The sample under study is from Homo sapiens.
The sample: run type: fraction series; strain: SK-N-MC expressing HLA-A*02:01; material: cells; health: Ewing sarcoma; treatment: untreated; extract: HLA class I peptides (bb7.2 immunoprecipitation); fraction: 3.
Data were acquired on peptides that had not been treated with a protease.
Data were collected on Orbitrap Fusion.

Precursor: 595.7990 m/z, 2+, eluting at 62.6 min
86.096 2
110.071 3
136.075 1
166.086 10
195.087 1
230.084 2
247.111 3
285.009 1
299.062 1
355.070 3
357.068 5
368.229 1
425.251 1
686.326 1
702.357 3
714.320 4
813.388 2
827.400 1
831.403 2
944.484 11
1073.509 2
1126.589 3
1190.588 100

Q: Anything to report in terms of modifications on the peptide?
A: Yes; oxidation on M2.

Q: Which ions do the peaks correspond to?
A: 368.23 y3+, 425.25 y4+, 702.36 y6+, 831.40 y7+, 944.48 y8+, 247.11 b2+, 1073.51 b9+, 813.39 y7-H2O+, 1190.59 precursor+, 86.10 imm L/I, 110.07 imm H, 136.08 imm Y

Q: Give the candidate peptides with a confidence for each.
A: VM[+15.9949]LENYGHLV - high